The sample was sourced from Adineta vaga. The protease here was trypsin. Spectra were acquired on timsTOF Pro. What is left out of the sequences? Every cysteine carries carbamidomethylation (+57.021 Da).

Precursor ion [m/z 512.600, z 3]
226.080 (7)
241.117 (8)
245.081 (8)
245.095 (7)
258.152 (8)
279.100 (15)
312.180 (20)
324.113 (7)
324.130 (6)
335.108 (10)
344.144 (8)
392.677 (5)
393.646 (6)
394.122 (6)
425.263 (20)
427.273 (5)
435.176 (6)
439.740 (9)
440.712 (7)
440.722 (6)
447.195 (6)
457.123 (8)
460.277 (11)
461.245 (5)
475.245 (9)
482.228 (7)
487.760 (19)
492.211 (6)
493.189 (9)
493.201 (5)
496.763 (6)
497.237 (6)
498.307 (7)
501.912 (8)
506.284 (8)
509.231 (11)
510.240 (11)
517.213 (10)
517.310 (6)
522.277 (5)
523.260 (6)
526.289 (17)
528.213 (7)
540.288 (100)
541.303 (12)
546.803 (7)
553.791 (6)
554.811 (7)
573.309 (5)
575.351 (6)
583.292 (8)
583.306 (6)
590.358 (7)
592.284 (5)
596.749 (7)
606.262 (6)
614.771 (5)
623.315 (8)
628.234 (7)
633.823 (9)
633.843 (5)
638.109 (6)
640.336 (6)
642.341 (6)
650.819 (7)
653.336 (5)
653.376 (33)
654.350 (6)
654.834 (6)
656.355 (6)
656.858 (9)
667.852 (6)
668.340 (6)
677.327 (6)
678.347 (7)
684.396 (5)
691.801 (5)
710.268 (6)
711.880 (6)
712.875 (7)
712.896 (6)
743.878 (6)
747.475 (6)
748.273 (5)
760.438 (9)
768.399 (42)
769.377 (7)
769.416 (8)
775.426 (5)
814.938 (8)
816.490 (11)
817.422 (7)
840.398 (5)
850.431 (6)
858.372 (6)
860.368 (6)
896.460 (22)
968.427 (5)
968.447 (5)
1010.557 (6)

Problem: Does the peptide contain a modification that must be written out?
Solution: No, none.

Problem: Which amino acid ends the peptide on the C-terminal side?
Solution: Residue: arginine (R).

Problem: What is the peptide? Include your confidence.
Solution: NPESVLQDIDIHR 0.99

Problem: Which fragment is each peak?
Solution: 312.180 (y2); 425.263 (y3); 540.288 (y4); 653.376 (y5); 896.460 (y7); 554.811 (y9++); 640.336 (b6); 768.399 (b7); 522.277 (y4-H2O); 523.260 (y4-NH3); 496.763 (y8-NH3++); 509.231 (b5-H2O); 623.315 (b6-NH3); 344.144 (DID internal); 526.289 (PESVL internal); 654.350 (PESVLQ internal)

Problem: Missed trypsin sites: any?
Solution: Zero.

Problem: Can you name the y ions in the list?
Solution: y2, y3, y4, y5, y7 and y9.

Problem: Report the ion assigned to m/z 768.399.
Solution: m/z: 768.399 | Ion: b7 | Description: the first 7 residues (NPESVLQ), charge 1+